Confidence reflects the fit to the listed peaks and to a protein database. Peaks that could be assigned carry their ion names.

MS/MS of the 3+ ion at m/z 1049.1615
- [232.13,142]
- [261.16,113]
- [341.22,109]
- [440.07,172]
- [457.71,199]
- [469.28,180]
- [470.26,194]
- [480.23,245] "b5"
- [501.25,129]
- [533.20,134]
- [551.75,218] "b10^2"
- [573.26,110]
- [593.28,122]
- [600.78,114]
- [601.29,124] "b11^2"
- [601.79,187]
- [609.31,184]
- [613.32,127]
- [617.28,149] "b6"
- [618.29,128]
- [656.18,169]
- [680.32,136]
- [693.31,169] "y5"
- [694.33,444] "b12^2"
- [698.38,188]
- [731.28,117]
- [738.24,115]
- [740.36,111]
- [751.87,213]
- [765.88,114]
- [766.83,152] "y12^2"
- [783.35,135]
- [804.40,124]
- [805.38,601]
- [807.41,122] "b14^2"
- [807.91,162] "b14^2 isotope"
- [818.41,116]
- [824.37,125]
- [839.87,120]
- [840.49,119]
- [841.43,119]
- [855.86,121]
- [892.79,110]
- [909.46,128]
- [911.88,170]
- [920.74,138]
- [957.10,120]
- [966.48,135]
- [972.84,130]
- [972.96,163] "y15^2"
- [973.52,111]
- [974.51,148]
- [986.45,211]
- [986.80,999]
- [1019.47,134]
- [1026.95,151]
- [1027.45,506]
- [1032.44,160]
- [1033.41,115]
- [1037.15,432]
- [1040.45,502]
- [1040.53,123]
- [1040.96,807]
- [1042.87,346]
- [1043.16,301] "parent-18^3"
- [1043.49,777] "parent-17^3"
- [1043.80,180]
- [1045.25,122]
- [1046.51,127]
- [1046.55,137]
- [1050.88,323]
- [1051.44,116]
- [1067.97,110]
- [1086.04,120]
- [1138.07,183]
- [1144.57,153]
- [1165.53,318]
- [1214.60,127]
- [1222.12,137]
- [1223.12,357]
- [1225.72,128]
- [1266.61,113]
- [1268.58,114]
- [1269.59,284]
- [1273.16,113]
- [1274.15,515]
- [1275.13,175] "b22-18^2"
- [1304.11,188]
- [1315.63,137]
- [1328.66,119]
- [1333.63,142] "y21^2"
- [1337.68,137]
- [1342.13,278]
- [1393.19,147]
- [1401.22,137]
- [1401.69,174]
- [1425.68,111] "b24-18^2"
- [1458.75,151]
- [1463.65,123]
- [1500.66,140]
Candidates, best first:
* STPGHHDQEIVWILC[Carbamidomethyl]NDVTHLNDWMK, 90%
PTMs: carbamidomethylation on C15 | Elemental formula: C138H205N39O42S2 | Precursor mass error: +2.6 ppm | Explained intensity: 18% | Measured neutral mass: 3144.463 Da | Residues whose order the peaks leave open: S1-H5, D7-I10, C15-L21, N22-K26

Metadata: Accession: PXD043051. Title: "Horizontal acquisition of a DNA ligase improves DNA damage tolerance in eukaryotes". The sample was obtained from Adineta vaga. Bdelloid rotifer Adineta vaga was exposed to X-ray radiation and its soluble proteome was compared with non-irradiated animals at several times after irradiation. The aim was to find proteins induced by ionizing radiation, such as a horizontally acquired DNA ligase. Experimental condition: material: whole animal soluble protein extract. The sample was digested using trypsin. Instrument used: timsTOF Pro.